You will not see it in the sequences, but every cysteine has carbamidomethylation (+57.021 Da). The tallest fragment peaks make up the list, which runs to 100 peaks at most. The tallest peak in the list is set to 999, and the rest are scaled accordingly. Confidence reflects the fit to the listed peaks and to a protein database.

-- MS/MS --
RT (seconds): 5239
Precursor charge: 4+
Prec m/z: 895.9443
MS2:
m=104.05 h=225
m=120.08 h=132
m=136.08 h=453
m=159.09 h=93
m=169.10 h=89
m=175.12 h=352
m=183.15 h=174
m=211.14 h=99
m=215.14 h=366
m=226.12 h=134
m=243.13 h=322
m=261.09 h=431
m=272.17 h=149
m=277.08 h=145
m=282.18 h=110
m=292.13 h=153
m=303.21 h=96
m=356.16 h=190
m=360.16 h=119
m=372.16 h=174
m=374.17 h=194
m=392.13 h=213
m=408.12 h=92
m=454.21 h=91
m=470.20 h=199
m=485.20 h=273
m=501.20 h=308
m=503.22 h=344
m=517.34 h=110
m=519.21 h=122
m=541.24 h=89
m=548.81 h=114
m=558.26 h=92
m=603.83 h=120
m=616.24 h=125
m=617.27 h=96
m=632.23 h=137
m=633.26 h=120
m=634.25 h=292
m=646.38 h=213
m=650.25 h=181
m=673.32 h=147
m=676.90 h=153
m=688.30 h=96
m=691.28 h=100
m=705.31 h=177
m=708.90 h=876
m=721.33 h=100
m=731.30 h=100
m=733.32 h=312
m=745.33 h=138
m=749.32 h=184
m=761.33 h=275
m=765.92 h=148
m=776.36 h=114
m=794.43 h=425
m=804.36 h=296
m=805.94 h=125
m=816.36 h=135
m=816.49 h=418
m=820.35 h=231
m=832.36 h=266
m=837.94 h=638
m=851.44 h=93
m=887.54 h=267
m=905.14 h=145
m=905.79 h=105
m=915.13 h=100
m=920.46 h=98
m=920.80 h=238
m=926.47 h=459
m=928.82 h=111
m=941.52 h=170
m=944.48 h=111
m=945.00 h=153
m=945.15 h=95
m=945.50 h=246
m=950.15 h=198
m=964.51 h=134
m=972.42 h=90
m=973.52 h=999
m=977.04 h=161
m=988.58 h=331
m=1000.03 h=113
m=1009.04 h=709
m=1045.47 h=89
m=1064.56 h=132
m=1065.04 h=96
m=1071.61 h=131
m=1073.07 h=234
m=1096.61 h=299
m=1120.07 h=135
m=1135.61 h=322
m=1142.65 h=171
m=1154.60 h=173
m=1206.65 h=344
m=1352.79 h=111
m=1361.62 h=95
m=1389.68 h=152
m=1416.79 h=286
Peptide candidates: {"EIMEM[Oxidation]VAPAGPMYQAGTLSGNPLAM[Oxidation]TAGIETLKR": "leaning, 80%", "EIM[Oxidation]EMVAPAGPMYQAGTLSGNPLAM[Oxidation]TAGIETLKR": "doubtful, 15%"}
Positional isomers that this scan does not fully resolve.
Precursor neutral mass: 3579.748 Da
Annotated peaks under the best match: M immonium at 104.05 | Y immonium at 136.08 | internal-AP at 169.10 | y1 at 175.12 | internal-PL-CO at 183.15 | internal-PL at 211.14 | a2 at 215.14 | internal-PAG at 226.12 | b2 at 243.13 | internal-ME at 261.09 | internal-EM[Oxidation] at 277.08 | internal-PLA at 282.18 | internal-YQ at 292.13 | y2 at 303.21 | b3-H2O at 356.16 | b3 at 374.17 | internal-MEM[Oxidation] at 408.12 | internal-PAGPM at 454.21 | b4-H2O at 485.20 | b4 at 503.22 | y4 at 517.34 | y11 2+ at 603.83 | b5-H2O at 632.23 | y5 at 646.38 | b5 at 650.25 | y13-CH4SO 2+ at 676.90 | y13 2+ at 708.90 | a6 at 721.33 | b6-H2O at 731.30 | b6 at 749.32 | y14 2+ at 765.92 | y15 2+ at 794.43 | y16-CH4SO 2+ at 805.94 | y7 at 816.49 | b7 at 820.35 | y16 2+ at 837.94 | y19-CH4SO 2+ at 941.52 | y18 2+ at 945.00 | y18 2+ M+1 at 945.50 | y19-H2O 2+ at 964.51 | y19 2+ at 973.52 | y20-CH4SO 2+ at 977.04 | y9 at 988.58 | y20-H2O 2+ at 1000.03 | y20 2+ at 1009.04 | b10 at 1045.47 | y21-NH3 2+ at 1064.56 | y10-CH4SO at 1071.61 | y21 2+ at 1073.07 | y10 at 1135.61 | y11-CH4SO at 1142.65 | y22 2+ at 1154.60 | y11 at 1206.65 | y13-CH4SO at 1352.79 | y13 at 1416.79

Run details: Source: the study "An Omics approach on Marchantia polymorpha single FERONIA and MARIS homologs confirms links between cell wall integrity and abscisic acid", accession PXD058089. Sampled organism(s): Marchantia polymorpha. Recorded for this sample: run type: fraction series; material: thallus with rhizoids; pooled conditions: Tak-1, Tak-2, Mpfer-1, Mpmri-1; extract: strong cation exchange fractionation; fraction: SCX fraction 8. The protease used was trypsin. Setup: Q Exactive Plus, HCD.